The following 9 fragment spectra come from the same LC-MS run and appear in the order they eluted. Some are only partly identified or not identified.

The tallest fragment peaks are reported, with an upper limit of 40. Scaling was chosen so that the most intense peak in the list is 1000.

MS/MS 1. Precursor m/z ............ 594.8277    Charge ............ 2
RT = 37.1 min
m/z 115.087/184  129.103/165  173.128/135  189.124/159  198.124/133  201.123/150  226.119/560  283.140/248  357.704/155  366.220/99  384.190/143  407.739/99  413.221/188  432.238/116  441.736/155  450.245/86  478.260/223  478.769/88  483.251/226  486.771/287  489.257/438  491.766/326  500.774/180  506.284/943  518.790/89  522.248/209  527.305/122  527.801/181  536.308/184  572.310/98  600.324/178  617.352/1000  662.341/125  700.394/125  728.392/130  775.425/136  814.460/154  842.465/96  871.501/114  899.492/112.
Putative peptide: RGAFGKPQGTVA 98%
Mods: none
Elemental formula: C52H85N17O15
Intensity explained: 45%
Neutral mass: 1187.641 Da
Order not fixed by the main ion series: R1-F4, V11-A12
Peak annotations:
m/z 115.087/184[none]  129.103/165[none]  173.128/135[none]  189.124/159[y(2)]  198.124/133[none]  201.123/150[none]  226.119/560[none]  283.140/248[internal PQG]  357.704/155[b(7)++]  366.220/99[none]  384.190/143[internal PQGT]  407.739/99[none]  413.221/188[b(8)-NH3++]  432.238/116[b(4)]  441.736/155[b(9)-NH3++]  450.245/86[b(9)++]  478.260/223[none]  478.769/88[none]  483.251/226[none]  486.771/287[none]  489.257/438[b(5)]  491.766/326[b(10)-H2O++]  500.774/180[b(10)++]  506.284/943[none]  518.790/89[none]  522.248/209[none]  527.305/122[none]  527.801/181[none]  536.308/184[none]  572.310/98[y(6)]  600.324/178[b(6)-NH3]  617.352/1000[b(6)]  662.341/125[none]  700.394/125[y(7)]  728.392/130[none]  775.425/136[none]  814.460/154[none]  842.465/96[b(8)]  871.501/114[none]  899.492/112[b(9)].

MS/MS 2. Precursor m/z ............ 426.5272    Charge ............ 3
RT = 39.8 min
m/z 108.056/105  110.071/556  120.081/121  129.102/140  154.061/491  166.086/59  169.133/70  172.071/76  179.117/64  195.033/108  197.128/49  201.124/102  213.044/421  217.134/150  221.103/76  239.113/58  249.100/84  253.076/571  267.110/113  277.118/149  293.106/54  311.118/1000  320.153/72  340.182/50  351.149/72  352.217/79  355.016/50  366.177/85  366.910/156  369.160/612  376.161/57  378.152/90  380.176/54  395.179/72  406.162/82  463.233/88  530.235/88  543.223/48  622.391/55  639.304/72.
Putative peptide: no confident match
Neutral mass: 1276.560 Da

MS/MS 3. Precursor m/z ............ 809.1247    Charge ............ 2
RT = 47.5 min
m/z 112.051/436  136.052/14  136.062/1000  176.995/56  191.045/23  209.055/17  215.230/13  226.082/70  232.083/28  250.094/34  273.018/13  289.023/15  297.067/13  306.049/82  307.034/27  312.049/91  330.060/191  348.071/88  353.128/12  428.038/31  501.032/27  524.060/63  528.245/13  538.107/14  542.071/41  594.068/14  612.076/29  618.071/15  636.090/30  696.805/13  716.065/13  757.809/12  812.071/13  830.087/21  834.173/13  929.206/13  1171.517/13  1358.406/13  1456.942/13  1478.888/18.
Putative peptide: no confident match
Neutral mass: 1616.235 Da

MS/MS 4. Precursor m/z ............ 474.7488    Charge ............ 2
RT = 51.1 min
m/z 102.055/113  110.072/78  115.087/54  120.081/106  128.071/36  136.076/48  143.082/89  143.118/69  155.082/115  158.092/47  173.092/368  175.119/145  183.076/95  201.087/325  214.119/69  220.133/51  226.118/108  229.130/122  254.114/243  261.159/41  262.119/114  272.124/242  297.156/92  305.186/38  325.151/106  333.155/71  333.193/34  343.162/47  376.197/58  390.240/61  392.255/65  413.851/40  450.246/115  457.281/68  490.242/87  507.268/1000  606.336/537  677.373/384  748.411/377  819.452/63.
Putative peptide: unidentified
Neutral mass: 947.483 Da

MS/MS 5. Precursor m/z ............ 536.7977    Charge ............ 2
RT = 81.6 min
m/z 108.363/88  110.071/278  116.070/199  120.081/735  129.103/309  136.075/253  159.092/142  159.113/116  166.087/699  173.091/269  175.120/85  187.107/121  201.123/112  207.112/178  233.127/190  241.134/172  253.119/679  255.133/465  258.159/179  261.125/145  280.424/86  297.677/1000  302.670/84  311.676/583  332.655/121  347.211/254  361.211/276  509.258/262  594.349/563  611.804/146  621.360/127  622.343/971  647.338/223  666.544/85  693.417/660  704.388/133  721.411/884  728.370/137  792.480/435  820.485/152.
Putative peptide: HRQSIVVSF 90%
Mods: none
Elemental formula: C48H77N15O13
Intensity explained: 65%
Neutral mass: 1071.581 Da
Order not fixed by the main ion series: H1-S4
Peak annotations:
m/z 108.363/88[none]  110.071/278[Imm-H]  116.070/199[none]  120.081/735[Imm-F]  129.103/309[none]  136.075/253[none]  159.092/142[none]  159.113/116[internal VS-CO]  166.087/699[y(1)]  173.091/269[none]  175.120/85[none]  187.107/121[internal VS]  201.123/112[internal SI]  207.112/178[none]  233.127/190[none]  241.134/172[none]  253.119/679[y(2)]  255.133/465[b(4)++]  258.159/179[none]  261.125/145[none]  280.424/86[none]  297.677/1000[none]  302.670/84[b(5)-H2O++]  311.676/583[b(5)++]  332.655/121[none]  347.211/254[none]  361.211/276[b(6)++]  509.258/262[b(4)]  594.349/563[a(5)]  611.804/146[none]  621.360/127[none]  622.343/971[b(5)]  647.338/223[none]  666.544/85[none]  693.417/660[a(6)]  704.388/133[b(6)-NH3]  721.411/884[b(6)]  728.370/137[none]  792.480/435[a(7)]  820.485/152[b(7)].

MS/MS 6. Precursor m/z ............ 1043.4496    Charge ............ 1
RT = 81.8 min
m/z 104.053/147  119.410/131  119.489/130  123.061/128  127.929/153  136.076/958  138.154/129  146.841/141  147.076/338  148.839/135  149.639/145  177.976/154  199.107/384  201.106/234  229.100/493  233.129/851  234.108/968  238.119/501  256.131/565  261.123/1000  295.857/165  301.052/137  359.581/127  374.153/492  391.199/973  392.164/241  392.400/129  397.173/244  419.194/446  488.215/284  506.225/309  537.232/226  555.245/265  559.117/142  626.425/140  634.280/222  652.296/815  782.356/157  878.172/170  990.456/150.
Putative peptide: YPMPTGYSQ 95%
Mods: none
Elemental formula: C47H66N10O15S
Intensity explained: 68%
Neutral mass: 1042.442 Da
Order not fixed by the main ion series: Y1-P2, T5-G6
Peak annotations:
m/z 104.053/147[Imm-M]  119.410/131[none]  119.489/130[none]  123.061/128[none]  127.929/153[none]  136.076/958[Imm-Y]  138.154/129[none]  146.841/141[none]  147.076/338[y(1)]  148.839/135[none]  149.639/145[none]  177.976/154[none]  199.107/384[internal PT]  201.106/234[internal PM-CO]  229.100/493[internal PM]  233.129/851[a(2)]  234.108/968[y(2)]  238.119/501[internal PTG-H2O]  256.131/565[internal PTG]  261.123/1000[b(2)]  295.857/165[none]  301.052/137[none]  359.581/127[none]  374.153/492[none]  391.199/973[none]  392.164/241[b(3)]  392.400/129[none]  397.173/244[y(3)]  419.194/446[internal PTGY]  488.215/284[none]  506.225/309[internal PTGYS]  537.232/226[y(5)-H2O]  555.245/265[y(5)]  559.117/142[none]  626.425/140[none]  634.280/222[y(6)-H2O]  652.296/815[y(6)]  782.356/157[none]  878.172/170[none]  990.456/150[none].

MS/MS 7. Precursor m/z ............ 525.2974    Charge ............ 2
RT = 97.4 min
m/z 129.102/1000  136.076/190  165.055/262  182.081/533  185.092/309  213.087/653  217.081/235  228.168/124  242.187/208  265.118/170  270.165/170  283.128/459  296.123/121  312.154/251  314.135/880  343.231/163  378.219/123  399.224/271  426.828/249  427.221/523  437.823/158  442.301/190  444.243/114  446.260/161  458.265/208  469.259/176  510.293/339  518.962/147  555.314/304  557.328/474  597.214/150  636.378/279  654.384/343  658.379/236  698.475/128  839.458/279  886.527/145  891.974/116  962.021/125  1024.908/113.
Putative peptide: KLTDPSLLY 90%; or LPDTLKVTY 5%
The evidence is split between these peptides.
Mods: none
Elemental formula: C49H80N10O15
Intensity explained: 16%
Neutral mass: 1048.580 Da
Order not fixed by the main ion series: K1-L2, S6-L7
Peak annotations for the leading candidate:
m/z 129.102/1000[none]  136.076/190[Imm-Y]  165.055/262[none]  182.081/533[y(1)]  185.092/309[none]  213.087/653[none]  217.081/235[none]  228.168/124[none]  242.187/208[b(2)]  265.118/170[none]  270.165/170[none]  283.128/459[none]  296.123/121[none]  312.154/251[none]  314.135/880[none]  343.231/163[b(3)]  378.219/123[b(7)++]  399.224/271[none]  426.828/249[none]  427.221/523[none]  437.823/158[none]  442.301/190[none]  444.243/114[none]  446.260/161[none]  458.265/208[b(4)]  469.259/176[none]  510.293/339[none]  518.962/147[none]  555.314/304[b(5)]  557.328/474[none]  597.214/150[none]  636.378/279[none]  654.384/343[none]  658.379/236[none]  698.475/128[none]  839.458/279[none]  886.527/145[none]  891.974/116[none]  962.021/125[none]  1024.908/113[none].

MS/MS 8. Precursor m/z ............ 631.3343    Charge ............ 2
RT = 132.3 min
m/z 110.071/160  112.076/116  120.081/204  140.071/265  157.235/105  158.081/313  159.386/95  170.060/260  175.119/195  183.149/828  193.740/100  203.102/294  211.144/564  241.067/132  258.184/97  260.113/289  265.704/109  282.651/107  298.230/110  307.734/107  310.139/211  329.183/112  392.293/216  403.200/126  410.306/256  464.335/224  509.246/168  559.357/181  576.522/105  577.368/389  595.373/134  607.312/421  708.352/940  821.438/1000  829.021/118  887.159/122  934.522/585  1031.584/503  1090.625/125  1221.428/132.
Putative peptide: unknown
Neutral mass: 1260.654 Da

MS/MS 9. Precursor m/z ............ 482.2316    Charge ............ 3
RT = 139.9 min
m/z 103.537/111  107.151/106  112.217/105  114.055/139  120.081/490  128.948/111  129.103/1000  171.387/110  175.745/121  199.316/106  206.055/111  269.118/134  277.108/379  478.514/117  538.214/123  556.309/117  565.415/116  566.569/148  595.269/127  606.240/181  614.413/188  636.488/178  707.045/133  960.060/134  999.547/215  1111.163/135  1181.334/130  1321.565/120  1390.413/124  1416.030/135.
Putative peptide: no confident match
Neutral mass: 1443.673 Da

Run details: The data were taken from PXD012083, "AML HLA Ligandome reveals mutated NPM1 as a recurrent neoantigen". The sample was obtained from Homo sapiens. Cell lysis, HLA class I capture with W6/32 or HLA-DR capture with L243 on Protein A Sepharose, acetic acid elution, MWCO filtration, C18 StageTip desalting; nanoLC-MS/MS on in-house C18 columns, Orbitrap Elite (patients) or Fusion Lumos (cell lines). The sample: material: peripheral blood mononuclear cells; clinical group: acute myeloid leukemia; extract: HLA-bound peptides (immunoprecipitation). Proteolytic digestion was not part of the sample preparation. MS/MS fragmentation: HCD.